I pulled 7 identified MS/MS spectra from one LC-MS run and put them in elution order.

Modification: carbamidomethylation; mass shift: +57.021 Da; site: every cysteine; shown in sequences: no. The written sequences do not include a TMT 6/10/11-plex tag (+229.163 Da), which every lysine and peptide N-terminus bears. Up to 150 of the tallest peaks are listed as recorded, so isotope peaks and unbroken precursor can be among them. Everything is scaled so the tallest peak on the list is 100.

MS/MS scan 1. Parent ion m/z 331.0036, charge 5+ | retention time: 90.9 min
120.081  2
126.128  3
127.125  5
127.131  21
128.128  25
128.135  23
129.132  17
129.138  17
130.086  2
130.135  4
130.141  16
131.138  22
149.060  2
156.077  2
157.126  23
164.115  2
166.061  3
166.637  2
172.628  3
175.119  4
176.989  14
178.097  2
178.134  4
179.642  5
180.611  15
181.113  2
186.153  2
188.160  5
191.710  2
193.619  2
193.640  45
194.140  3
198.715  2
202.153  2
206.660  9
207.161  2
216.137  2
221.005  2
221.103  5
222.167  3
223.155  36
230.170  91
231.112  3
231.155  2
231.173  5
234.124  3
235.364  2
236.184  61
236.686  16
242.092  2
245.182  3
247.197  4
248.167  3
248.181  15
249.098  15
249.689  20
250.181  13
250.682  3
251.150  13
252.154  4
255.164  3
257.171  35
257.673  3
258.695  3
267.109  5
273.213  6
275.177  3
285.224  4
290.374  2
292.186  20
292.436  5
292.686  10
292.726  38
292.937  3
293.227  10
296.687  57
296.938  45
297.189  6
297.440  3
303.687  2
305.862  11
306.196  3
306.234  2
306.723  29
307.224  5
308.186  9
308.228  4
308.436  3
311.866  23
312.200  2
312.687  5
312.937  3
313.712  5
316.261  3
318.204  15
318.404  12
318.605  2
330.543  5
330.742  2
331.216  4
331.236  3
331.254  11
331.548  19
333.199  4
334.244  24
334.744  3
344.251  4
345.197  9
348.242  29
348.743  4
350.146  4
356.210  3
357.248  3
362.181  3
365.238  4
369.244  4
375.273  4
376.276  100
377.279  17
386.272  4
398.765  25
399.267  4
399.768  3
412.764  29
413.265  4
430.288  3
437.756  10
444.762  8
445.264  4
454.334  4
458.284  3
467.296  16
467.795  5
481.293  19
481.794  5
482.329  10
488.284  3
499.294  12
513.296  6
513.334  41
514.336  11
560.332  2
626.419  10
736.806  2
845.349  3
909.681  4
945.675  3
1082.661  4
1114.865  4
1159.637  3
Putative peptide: RILM(+15.99)EHIHK [0.99]
PTMs: oxidation on M4
Calculated monoisotopic mass: 1649.9805 Da
Share of listed intensity explained: 41%
Cleavages seen: 7 of 8
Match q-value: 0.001
Fragment ions:
126.128 → reporter ion
127.125 → reporter ion
127.131 → reporter ion
128.128 → reporter ion
128.135 → reporter ion
129.132 → reporter ion
129.138 → reporter ion
130.135 → reporter ion
130.141 → reporter ion
131.138 → reporter ion
193.640 → b1^2+
194.140 → b1^2+ M+1
230.170 → intact tag
231.173 → intact tag M+1
250.181 → b2^2+
250.682 → b2^2+ M+1
255.164 → y4^3+
257.171 → y2^2+
257.673 → y2^2+ M+1
306.723 → b3^2+
307.224 → b3^2+ M+1
313.712 → y3^2+
318.204 → precursor-CH4SO^5+
318.404 → precursor-CH4SO^5+ M+1
318.605 → precursor-CH4SO^5+ M+2
376.276 → y1
377.279 → y1 M+1
386.272 → b1
437.756 → y5-H2O^2+
444.762 → b5^2+
445.264 → b5^2+ M+1
482.329 → b2-NH3
513.296 → b6^2+
513.334 → y2
514.336 → y2 M+1
626.419 → y3

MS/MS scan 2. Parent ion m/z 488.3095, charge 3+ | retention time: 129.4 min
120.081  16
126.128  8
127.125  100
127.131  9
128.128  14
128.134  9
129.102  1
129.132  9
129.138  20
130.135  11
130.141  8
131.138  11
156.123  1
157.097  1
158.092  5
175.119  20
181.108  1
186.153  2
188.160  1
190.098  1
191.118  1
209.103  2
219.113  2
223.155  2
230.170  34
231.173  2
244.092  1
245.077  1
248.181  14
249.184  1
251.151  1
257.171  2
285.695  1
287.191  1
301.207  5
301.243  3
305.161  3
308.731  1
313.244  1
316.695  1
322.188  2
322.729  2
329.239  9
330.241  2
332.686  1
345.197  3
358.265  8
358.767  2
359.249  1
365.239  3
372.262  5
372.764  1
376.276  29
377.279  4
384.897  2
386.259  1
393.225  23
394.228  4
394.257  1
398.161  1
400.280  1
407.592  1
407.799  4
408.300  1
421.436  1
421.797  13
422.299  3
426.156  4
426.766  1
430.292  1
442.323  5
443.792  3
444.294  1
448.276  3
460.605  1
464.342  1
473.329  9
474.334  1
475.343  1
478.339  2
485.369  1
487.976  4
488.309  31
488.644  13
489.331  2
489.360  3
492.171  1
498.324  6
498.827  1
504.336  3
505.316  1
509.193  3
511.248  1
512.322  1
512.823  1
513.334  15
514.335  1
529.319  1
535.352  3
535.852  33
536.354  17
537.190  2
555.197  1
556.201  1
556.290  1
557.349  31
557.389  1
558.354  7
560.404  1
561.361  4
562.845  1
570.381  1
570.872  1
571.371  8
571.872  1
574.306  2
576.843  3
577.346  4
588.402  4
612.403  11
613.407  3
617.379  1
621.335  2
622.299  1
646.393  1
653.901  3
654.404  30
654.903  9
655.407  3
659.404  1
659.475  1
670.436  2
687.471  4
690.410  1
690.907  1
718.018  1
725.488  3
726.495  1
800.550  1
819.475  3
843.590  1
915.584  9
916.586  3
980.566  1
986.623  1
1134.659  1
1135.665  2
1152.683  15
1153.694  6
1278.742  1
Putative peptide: GKVVIDAFR [0.99]
PTMs: only the fixed ones
Calculated monoisotopic mass: 1461.9073 Da
Share of listed intensity explained: 53%
Cleavages seen: 8 of 8
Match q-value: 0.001
Fragment ions:
120.081 → imm F
126.128 → reporter ion
127.125 → reporter ion
127.131 → reporter ion
128.128 → reporter ion
128.134 → reporter ion
129.132 → reporter ion
129.138 → reporter ion
130.135 → reporter ion
130.141 → reporter ion
131.138 → reporter ion
158.092 → y1-NH3
175.119 → y1
230.170 → intact tag
231.173 → intact tag M+1
287.191 → b1
305.161 → y2-NH3
322.188 → y2
322.729 → b2^2+
372.262 → b3^2+
372.764 → b3^2+ M+1
393.225 → y3
394.228 → y3 M+1
421.797 → b4^2+
422.299 → b4^2+ M+1
478.339 → b5^2+
488.309 → precursor^3+
488.644 → precursor^3+ M+1
535.852 → b6^2+
536.354 → b6^2+ M+1
571.371 → b7^2+
571.872 → b7^2+ M+1
621.335 → y5
819.475 → y7

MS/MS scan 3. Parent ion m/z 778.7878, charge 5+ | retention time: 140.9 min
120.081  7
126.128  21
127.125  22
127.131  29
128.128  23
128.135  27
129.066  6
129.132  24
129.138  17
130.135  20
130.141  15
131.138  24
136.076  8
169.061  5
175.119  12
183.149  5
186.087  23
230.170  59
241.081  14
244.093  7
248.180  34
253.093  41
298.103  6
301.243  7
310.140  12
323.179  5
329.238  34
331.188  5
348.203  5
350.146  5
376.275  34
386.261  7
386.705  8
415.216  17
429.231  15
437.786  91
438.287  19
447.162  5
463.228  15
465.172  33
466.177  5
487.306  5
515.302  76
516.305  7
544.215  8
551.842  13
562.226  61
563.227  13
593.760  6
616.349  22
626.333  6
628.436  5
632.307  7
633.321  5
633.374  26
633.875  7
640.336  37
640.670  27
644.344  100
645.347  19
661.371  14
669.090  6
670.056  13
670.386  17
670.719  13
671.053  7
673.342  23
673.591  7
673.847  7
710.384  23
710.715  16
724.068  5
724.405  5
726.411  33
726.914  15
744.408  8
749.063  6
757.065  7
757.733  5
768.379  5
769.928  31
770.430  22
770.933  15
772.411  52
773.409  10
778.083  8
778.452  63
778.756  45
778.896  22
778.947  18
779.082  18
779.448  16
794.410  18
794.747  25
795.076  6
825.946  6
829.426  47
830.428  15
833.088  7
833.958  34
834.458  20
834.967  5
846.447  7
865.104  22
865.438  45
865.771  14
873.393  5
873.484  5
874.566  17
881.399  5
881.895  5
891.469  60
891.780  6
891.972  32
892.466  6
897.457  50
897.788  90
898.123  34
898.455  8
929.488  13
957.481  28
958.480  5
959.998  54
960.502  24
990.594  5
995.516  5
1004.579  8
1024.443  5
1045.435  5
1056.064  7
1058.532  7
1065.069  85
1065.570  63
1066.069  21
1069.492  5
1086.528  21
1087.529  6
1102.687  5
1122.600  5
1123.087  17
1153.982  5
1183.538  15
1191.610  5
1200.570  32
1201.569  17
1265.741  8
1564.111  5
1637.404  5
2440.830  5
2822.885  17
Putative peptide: VGEEQGQENPPDHDPIHDQSWYLDQTLRK [0.99]
PTMs: only the fixed ones
Calculated monoisotopic mass: 3888.9073 Da
Share of listed intensity explained: 78%
Cleavages seen: 21 of 28
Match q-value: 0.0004
Fragment ions:
126.128 → reporter ion
127.125 → reporter ion
127.131 → reporter ion
128.128 → reporter ion
128.135 → reporter ion
129.132 → reporter ion
129.138 → reporter ion
130.135 → reporter ion
130.141 → reporter ion
131.138 → reporter ion
136.076 → imm Y
186.087 → int QG
230.170 → intact tag
244.093 → int EN
253.093 → int DH
301.243 → a1
310.140 → int PPD
329.238 → b1
348.203 → int PIH
350.146 → int PDH
376.275 → y1
386.261 → b2
437.786 → y5^2+
438.287 → y5^2+ M+1
463.228 → int HDPI
465.172 → int PDHD
466.177 → int PDHD M+1
487.306 → a3
515.302 → b3
516.305 → b3 M+1
551.842 → y7^2+
562.226 → int PPDHD
563.227 → int PPDHD M+1
616.349 → a4
626.333 → b4-H2O
628.436 → y3-NH3
633.374 → y8^2+
633.875 → y8^2+ M+1
640.336 → y13^3+
640.670 → y13^3+ M+1
644.344 → b4
645.347 → b4 M+1
710.384 → y15^3+
710.715 → y15^3+ M+1
726.411 → y9^2+
726.914 → y9^2+ M+1
744.408 → a5
769.928 → y10^2+
770.430 → y10^2+ M+1
770.933 → y10^2+ M+2
772.411 → b5
773.409 → b5 M+1
794.410 → y17^3+
794.747 → y17^3+ M+1
795.076 → y17^3+ M+2
829.426 → b6
830.428 → b6 M+1
833.958 → y11^2+
834.458 → y11^2+ M+1
834.967 → y11^2+ M+2
865.104 → y19^3+
865.438 → y19^3+ M+1
865.771 → y19^3+ M+2
874.566 → y5
881.399 → b14^2+
881.895 → b14^2+ M+1
891.469 → y12^2+
891.972 → y12^2+ M+1
892.466 → y12^2+ M+2
897.457 → y20^3+
897.788 → y20^3+ M+1
898.123 → y20^3+ M+2
898.455 → y20^3+ M+3
929.488 → a7
957.481 → b7
958.480 → b7 M+1
959.998 → y13^2+
960.502 → y13^2+ M+1
1056.064 → y15-H2O^2+
1058.532 → a8
1065.069 → y15^2+
1065.570 → y15^2+ M+1
1066.069 → y15^2+ M+2
1069.492 → b8-NH3
1086.528 → b8
1087.529 → b8 M+1
1102.687 → y7
1183.538 → b9-NH3
1200.570 → b9
1201.569 → b9 M+1
1265.741 → y8

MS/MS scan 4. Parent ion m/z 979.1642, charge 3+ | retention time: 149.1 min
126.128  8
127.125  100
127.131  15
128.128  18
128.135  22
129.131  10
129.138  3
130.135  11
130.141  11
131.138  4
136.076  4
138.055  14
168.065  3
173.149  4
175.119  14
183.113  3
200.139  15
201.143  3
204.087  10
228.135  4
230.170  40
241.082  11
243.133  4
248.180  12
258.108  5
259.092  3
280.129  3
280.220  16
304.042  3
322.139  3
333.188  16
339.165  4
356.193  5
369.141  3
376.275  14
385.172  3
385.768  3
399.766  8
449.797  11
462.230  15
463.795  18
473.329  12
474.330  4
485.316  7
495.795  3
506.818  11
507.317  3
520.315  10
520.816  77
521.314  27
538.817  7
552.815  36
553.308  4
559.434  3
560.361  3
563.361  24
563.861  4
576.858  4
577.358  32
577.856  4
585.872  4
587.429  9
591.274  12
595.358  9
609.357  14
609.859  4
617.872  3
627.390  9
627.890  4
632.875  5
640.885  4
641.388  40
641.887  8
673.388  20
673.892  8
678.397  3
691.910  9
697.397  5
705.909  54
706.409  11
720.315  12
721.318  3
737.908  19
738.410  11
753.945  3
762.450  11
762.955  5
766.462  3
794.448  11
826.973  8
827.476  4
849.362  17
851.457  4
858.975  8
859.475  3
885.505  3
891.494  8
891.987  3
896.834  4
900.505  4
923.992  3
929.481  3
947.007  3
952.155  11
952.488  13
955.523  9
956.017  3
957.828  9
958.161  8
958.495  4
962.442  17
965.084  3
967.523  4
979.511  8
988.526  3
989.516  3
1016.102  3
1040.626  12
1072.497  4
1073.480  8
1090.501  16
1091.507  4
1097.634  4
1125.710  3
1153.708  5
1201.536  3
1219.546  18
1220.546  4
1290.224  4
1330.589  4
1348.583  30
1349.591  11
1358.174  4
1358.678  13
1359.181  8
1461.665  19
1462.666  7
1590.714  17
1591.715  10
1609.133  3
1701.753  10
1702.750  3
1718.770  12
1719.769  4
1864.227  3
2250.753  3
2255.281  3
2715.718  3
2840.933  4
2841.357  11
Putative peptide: KM(+15.99)QQNIQELEEQLEEEESAR [0.99]
PTMs: oxidation on M2
Calculated monoisotopic mass: 2934.4646 Da
Share of listed intensity explained: 48%
Cleavages seen: 16 of 19
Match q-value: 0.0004
Fragment ions:
126.128 → reporter ion
127.125 → reporter ion
127.131 → reporter ion
128.128 → reporter ion
128.135 → reporter ion
129.131 → reporter ion
129.138 → reporter ion
130.135 → reporter ion
130.141 → reporter ion
131.138 → reporter ion
175.119 → y1
230.170 → intact tag
333.188 → y3
356.193 → int QNI
462.230 → y4
495.795 → b4^2+
552.815 → b5^2+
559.434 → a1
587.429 → b1
591.274 → y5
609.357 → b6^2+
609.859 → b6^2+ M+1
673.388 → b7^2+
673.892 → b7^2+ M+1
720.315 → y6
721.318 → y6 M+1
737.908 → b8^2+
738.410 → b8^2+ M+1
794.448 → b9^2+
849.362 → y7
858.975 → b10^2+
859.475 → b10^2+ M+1
957.828 → precursor-CH4SO^3+
958.161 → precursor-CH4SO^3+ M+1
958.495 → precursor-CH4SO^3+ M+2
962.442 → y8
1040.626 → b5-CH4SO
1072.497 → y9-H2O
1073.480 → y9-NH3
1090.501 → y9
1091.507 → y9 M+1
1153.708 → b6-CH4SO
1201.536 → y10-H2O
1219.546 → y10
1220.546 → y10 M+1
1348.583 → y11
1349.591 → y11 M+1
1461.665 → y12
1462.666 → y12 M+1
1590.714 → y13
1591.715 → y13 M+1
1701.753 → y14-NH3
1702.750 → y14-NH3 M+1
1718.770 → y14
1719.769 → y14 M+1

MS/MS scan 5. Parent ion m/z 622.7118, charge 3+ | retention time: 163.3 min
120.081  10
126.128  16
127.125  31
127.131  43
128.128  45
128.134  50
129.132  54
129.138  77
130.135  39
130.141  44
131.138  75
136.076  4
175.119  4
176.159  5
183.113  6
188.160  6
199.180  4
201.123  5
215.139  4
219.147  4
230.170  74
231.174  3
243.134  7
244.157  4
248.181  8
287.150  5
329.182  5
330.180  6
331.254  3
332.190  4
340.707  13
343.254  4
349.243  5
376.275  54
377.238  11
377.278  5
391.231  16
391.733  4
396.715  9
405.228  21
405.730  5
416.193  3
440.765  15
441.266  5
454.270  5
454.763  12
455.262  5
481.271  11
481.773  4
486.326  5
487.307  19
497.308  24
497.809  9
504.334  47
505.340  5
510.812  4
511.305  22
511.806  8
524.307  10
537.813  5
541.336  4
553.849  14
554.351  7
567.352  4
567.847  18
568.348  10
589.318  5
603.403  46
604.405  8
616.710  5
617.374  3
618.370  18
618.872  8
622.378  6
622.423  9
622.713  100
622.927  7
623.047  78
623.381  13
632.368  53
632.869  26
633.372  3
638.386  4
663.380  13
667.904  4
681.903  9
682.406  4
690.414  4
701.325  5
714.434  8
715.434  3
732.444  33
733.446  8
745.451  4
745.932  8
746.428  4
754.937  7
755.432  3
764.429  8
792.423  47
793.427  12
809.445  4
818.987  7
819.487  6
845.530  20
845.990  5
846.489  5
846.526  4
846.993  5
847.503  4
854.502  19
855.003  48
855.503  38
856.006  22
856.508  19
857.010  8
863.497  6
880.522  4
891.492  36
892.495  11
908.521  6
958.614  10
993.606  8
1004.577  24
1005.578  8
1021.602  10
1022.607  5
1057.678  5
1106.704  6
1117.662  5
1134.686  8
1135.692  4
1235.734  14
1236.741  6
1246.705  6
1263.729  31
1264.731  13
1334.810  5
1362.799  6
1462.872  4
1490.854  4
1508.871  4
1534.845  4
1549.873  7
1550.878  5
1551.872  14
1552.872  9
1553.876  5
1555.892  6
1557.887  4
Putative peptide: FFREVLLEVQK [0.99]
PTMs: only the fixed ones
Calculated monoisotopic mass: 1865.1181 Da
Share of listed intensity explained: 74%
Cleavages seen: 10 of 10
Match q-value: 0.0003
Fragment ions:
120.081 → imm F
126.128 → reporter ion
127.125 → reporter ion
127.131 → reporter ion
128.128 → reporter ion
128.134 → reporter ion
129.132 → reporter ion
129.138 → reporter ion
130.135 → reporter ion
130.141 → reporter ion
131.138 → reporter ion
215.139 → int LE-CO
230.170 → intact tag
231.174 → intact tag M+1
243.134 → int LE
244.157 → y2-NH3^2+
332.190 → b3-NH3^2+
340.707 → b3^2+
349.243 → a1
376.275 → y1
377.238 → b1
377.278 → y1 M+1
396.715 → b4-NH3^2+
405.228 → b4^2+
405.730 → b4^2+ M+1
454.763 → b5^2+
455.262 → b5^2+ M+1
486.326 → y2-H2O
487.307 → y2-NH3
504.334 → y2
505.340 → y2 M+1
511.305 → b6^2+
511.806 → b6^2+ M+1
524.307 → b2
567.847 → b7^2+
568.348 → b7^2+ M+1
603.403 → y3
604.405 → y3 M+1
616.710 → precursor-H2O^3+
622.713 → precursor^3+
623.047 → precursor^3+ M+1
623.381 → precursor^3+ M+2
632.368 → b8^2+
632.869 → b8^2+ M+1
633.372 → b8^2+ M+2
663.380 → b3-NH3
681.903 → b9^2+
682.406 → b9^2+ M+1
714.434 → y4-H2O
715.434 → y4-H2O M+1
732.444 → y4
733.446 → y4 M+1
745.451 → y10^2+
745.932 → b10^2+
746.428 → b10^2+ M+1
792.423 → b4-NH3
793.427 → b4-NH3 M+1
809.445 → b4
845.530 → y5
846.526 → y5 M+1
880.522 → a5
891.492 → b5-NH3
892.495 → b5-NH3 M+1
908.521 → b5
958.614 → y6
993.606 → a6
1004.577 → b6-NH3
1005.578 → b6-NH3 M+1
1021.602 → b6
1022.607 → b6 M+1
1057.678 → y7
1117.662 → b7-NH3
1134.686 → b7
1135.692 → b7 M+1
1235.734 → a8
1236.741 → a8 M+1
1246.705 → b8-NH3
1263.729 → b8
1264.731 → b8 M+1
1334.810 → a9
1362.799 → b9
1490.854 → b10

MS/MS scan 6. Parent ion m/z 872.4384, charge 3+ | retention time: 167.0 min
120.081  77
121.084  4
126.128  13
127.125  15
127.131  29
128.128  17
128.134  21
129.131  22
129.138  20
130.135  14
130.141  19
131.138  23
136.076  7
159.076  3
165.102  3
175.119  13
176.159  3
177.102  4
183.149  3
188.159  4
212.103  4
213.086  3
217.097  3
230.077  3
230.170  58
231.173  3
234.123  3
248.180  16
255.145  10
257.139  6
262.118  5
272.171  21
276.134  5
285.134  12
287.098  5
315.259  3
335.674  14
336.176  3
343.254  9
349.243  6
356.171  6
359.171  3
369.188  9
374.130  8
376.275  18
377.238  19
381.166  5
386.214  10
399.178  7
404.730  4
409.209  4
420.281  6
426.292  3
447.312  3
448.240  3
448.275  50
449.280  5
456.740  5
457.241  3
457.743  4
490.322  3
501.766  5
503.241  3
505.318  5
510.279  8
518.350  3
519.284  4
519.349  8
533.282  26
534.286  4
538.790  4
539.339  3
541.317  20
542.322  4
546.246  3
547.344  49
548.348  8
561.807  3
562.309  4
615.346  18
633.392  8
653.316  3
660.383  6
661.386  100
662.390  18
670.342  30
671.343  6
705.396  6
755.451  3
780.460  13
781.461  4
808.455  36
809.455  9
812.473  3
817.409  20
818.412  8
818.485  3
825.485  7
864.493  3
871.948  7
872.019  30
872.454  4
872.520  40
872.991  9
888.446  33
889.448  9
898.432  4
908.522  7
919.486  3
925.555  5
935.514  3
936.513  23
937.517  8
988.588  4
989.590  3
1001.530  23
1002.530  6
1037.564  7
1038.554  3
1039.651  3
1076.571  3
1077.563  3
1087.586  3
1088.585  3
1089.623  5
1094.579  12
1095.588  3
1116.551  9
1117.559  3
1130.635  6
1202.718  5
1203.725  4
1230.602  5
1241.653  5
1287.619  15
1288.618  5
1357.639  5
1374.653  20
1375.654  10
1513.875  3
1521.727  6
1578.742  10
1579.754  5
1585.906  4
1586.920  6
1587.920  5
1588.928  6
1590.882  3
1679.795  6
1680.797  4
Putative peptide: FAVNFQTGFSGNDIAFHFNPR [0.99]
PTMs: only the fixed ones
Calculated monoisotopic mass: 2614.2920 Da
Share of listed intensity explained: 75%
Cleavages seen: 20 of 20
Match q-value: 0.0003
Fragment ions:
120.081 → imm F
121.084 → imm F M+1
126.128 → reporter ion
127.125 → reporter ion
127.131 → reporter ion
128.128 → reporter ion
128.134 → reporter ion
129.131 → reporter ion
129.138 → reporter ion
130.135 → reporter ion
130.141 → reporter ion
131.138 → reporter ion
159.076 → int TG
175.119 → y1
212.103 → int NP
230.077 → int ND
230.170 → intact tag
231.173 → intact tag M+1
234.123 → int NF-CO
255.145 → y2-NH3
257.139 → int FH-CO
262.118 → int NF
272.171 → y2
276.134 → int FQ
285.134 → int FH
287.098 → int GND
335.674 → y5^2+
336.176 → y5^2+ M+1
349.243 → a1
356.171 → int AFH
359.171 → int FNP
369.188 → y3-NH3
374.130 → int SGND
377.238 → b1
386.214 → y3
399.178 → int HFN
409.209 → y6^2+
420.281 → a2
448.275 → b2
449.280 → b2 M+1
503.241 → int AFHF
519.349 → a3
533.282 → y4
534.286 → y4 M+1
546.246 → int FHFN
547.344 → b3
548.348 → b3 M+1
633.392 → a4
653.316 → y5-NH3
661.386 → b4
662.390 → b4 M+1
670.342 → y5
671.343 → y5 M+1
780.460 → a5
781.461 → a5 M+1
808.455 → b5
809.455 → b5 M+1
817.409 → y6
818.412 → y6 M+1
888.446 → y7
889.448 → y7 M+1
908.522 → a6
919.486 → b6-NH3
936.513 → b6
937.517 → b6 M+1
1001.530 → y8
1002.530 → y8 M+1
1037.564 → b7
1076.571 → b8-H2O
1077.563 → b8-NH3
1094.579 → b8
1095.588 → b8 M+1
1116.551 → y9
1117.559 → y9 M+1
1230.602 → y10
1241.653 → b9
1287.619 → y11
1288.618 → y11 M+1
1374.653 → y12
1375.654 → y12 M+1
1521.727 → y13
1578.742 → y14
1579.754 → y14 M+1
1679.795 → y15
1680.797 → y15 M+1

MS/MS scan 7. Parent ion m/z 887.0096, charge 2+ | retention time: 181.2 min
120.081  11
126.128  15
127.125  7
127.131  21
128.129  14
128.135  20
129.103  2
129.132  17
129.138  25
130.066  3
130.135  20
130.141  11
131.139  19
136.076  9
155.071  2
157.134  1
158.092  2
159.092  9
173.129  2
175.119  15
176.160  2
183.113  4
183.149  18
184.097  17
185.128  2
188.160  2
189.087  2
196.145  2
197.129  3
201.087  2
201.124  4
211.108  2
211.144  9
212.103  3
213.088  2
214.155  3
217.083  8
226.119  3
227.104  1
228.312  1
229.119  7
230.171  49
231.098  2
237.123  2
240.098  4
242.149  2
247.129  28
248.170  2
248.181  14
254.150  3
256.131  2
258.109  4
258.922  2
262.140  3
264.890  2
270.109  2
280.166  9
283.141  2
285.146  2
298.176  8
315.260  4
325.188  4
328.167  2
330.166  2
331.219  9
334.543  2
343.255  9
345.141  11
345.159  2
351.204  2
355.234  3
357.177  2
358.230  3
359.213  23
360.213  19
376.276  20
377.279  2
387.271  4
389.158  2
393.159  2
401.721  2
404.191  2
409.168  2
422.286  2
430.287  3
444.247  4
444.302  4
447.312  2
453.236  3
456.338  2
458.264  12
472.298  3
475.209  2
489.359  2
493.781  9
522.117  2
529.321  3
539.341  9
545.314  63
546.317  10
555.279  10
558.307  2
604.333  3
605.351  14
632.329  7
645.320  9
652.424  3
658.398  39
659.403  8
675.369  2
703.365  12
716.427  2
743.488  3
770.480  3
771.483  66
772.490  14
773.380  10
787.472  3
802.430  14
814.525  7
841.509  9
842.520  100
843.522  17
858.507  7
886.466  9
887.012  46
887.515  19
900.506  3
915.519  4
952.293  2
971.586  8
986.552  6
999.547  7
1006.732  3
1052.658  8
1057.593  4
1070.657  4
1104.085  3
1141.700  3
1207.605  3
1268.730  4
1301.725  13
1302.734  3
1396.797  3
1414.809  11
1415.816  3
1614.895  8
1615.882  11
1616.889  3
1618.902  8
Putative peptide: EICAVLAAVTEVIR [0.99]
PTMs: only the fixed ones
Calculated monoisotopic mass: 1772.0069 Da
Share of listed intensity explained: 36%
Cleavages seen: 10 of 13
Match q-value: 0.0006
Fragment ions:
126.128 → reporter ion
127.125 → reporter ion
127.131 → reporter ion
128.129 → reporter ion
128.135 → reporter ion
129.132 → reporter ion
129.138 → reporter ion
130.135 → reporter ion
130.141 → reporter ion
131.139 → reporter ion
158.092 → y1-NH3
175.119 → y1
230.171 → intact tag
331.219 → a1
359.213 → b1
387.271 → y3
444.302 → a2
472.298 → b2
604.333 → a3
632.329 → b3
675.369 → a4
703.365 → b4
716.427 → y6
787.472 → y7
802.430 → b5
858.507 → y8
887.012 → precursor^2+
887.515 → precursor^2+ M+1
915.519 → b6
971.586 → y9
986.552 → b7
1052.658 → y10-H2O
1057.593 → b8
1070.657 → y10
1141.700 → y11
1301.725 → y12
1302.734 → y12 M+1
1396.797 → y13-H2O
1414.809 → y13
1415.816 → y13 M+1

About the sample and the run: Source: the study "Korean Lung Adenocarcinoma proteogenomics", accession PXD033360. The sample was taken from Homo sapiens. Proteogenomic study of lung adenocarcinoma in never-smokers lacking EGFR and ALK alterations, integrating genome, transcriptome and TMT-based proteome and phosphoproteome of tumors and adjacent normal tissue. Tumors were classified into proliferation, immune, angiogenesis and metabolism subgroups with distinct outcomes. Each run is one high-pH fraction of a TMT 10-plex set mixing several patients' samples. The peptides result from digestion with trypsin. Spectra were recorded on Q Exactive using HCD fragmentation.